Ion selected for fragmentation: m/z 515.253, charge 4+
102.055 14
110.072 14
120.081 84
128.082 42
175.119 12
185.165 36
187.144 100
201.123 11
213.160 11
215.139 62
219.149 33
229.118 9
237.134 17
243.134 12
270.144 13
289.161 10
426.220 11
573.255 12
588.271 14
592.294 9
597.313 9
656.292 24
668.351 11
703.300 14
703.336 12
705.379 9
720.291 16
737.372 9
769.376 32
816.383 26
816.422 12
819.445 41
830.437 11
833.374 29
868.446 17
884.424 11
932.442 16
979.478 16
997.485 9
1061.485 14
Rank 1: FVVHNASELEVLM[+15.9949]M[+15.9949]HNR
Probability: 0.99
Could also be: -
Chemical formula: C88H140N26O27S2
Theoretical neutral mass: 2056.9823 Da
Backbone bonds with an ion: 11 of 16
Precursor neutral mass: 2056.983 Da
Annotated peaks:
102.055 14 immonium E
110.072 14 immonium H
120.081 84 immonium F
128.082 42 ?
175.119 12 y1
185.165 36 ?
187.144 100 ?
201.123 11 ?
213.160 11 ?
215.139 62 ?
219.149 33 a2
229.118 9 ?
237.134 17 ?
243.134 12 ?
270.144 13 ?
289.161 10 y2
426.220 11 y3
573.255 12 y4
588.271 14 ?
592.294 9 ?
597.313 9 b5
656.292 24 y5-CH4SO
668.351 11 b6
703.300 14 ?
703.336 12 ?
705.379 9 ?
720.291 16 y5
737.372 9 b7-H2O
769.376 32 y6-CH4SO
816.383 26 ?
816.422 12 ?
819.445 41 ?
830.437 11 ?
833.374 29 y6
868.446 17 y7-CH4SO
884.424 11 b8
932.442 16 y7
979.478 16 ?
997.485 9 y8-CH4SO
1061.485 14 y8

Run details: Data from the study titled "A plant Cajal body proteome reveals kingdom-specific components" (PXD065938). The sample comes from Nicotiana benthamiana. Experimental condition: material: leaf; extract: streptavidin-enriched biotinylated proteins; treatment: biotin labelling; method: Q Exactive HF, top7; pooled peak list. Digestion was done with trypsin. Note that fragments of known charge are reported as if singly charged.